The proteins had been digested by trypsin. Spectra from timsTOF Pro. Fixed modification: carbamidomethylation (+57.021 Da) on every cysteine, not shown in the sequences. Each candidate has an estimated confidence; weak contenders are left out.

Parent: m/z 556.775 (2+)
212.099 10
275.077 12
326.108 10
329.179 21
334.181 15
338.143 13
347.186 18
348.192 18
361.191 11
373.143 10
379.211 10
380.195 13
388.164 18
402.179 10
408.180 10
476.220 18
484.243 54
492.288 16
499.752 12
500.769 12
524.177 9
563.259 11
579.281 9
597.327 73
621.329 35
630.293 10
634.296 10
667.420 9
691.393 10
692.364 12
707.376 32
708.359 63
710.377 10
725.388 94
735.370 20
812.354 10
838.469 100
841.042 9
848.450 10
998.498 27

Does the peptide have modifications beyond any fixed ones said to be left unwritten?
The answer is no.

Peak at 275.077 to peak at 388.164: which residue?
The spacing comes out at 113.087. That corresponds to leucine or isoleucine (L/I), residue mass 113.084.

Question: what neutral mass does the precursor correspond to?
Multiplying (m/z − 1.00728) by 2 gives a neutral mass of 1111.535 Da.

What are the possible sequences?
NCLQLHEAK (confidence 99%)

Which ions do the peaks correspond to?
347.186 [y3]; 484.243 [y4]; 597.327 [y5]; 725.388 [y6]; 838.469 [y7]; 998.498 [y8]; 499.752 [y8 2+]; 275.077 [b2]; 388.164 [b3]; 329.179 [y3-H2O]; 707.376 [y6-H2O]; 708.359 [y6-NH3]; 338.143 [internal-HEA]; 402.179 [internal-CLQ]; 492.288 [internal-LQLH]